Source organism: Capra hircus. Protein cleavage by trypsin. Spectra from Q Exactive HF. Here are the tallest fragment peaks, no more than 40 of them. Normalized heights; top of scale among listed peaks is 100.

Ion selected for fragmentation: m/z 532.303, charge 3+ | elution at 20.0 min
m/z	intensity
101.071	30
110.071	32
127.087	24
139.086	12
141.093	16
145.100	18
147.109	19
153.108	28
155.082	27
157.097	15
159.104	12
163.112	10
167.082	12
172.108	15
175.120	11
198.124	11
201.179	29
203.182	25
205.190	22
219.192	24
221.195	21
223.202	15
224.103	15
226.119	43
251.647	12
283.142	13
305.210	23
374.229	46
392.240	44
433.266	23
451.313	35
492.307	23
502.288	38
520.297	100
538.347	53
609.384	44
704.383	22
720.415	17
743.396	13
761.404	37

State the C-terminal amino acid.
Lysine, i.e. K.

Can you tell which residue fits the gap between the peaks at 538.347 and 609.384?
A difference of 71.037 is observed; it matches alanine (A), residue mass 71.037.

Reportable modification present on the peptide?
Yes, it carries an iTRAQ 8-plex tag on the N-terminus and an iTRAQ 8-plex tag on K10.

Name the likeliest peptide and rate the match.
[iTRAQ8plex]-SQPSGPQASK[iTRAQ8plex] (almost certain)

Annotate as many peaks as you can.
101.071 (immonium Q), 127.087 (GP-CO internal), 155.082 (GP internal), 226.119 (QP internal), 305.210 (cleaved tag), 392.240 (b1), 451.313 (y1), 492.307 (a2), 502.288 (b2-H2O), 520.297 (b2), 538.347 (y2), 609.384 (y3), 704.383 (b4), 720.415 (y4-NH3), 743.396 (b5-H2O), 761.404 (b5)